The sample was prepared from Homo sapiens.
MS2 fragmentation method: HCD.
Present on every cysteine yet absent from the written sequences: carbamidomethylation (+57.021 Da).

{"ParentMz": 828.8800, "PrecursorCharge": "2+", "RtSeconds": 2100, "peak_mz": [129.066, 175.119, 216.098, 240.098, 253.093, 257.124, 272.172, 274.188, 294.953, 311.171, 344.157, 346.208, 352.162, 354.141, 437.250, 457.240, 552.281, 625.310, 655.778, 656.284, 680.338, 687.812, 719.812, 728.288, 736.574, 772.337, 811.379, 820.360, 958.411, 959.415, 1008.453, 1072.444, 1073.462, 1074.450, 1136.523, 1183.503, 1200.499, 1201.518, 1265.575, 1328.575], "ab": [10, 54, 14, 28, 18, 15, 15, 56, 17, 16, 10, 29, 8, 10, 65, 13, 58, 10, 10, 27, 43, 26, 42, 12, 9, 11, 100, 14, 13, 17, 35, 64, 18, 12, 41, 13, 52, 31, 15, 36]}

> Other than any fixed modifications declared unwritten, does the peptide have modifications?
Yes. Modification entry: oxidation on M7.

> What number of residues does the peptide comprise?
Residue count: 13.

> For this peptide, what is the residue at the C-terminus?
Arginine, written R.

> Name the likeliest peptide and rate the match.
{"LSQQQNM[Oxidation]MQDYVR": "98%"}

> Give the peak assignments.
  175.119 y1+
  216.098 internal SQ
  257.124 internal QQ
  274.188 y2+
  311.171 b3-H2O+
  344.157 internal SQQ
  437.250 y3+
  457.240 b4+
  552.281 y4+
  655.778 y10-H2O++
  656.284 y10-NH3++
  680.338 y5+
  719.812 y11-H2O++
  772.337 y12++
  811.379 y6+
  820.360 precursor-NH3++
  958.411 y7+
  959.415 b8-H2O+
  1008.453 y8-CH4SO+
  1072.444 y8+
  1136.523 y9-CH4SO+
  1183.503 y9-NH3+
  1200.499 y9+
  1328.575 y10+

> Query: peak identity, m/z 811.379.
Peak at m/z 811.379, assigned y6+: the last 6 residues (MQDYVR), charge 1+.

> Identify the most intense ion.
Assignment for m/z 811.379: y6+, i.e. the last 6 residues (MQDYVR), charge 1+.

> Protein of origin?
Histone-arginine methyltransferase CARM1 (CARM1, Q86X55), residues 156 to 168.

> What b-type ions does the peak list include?
b4.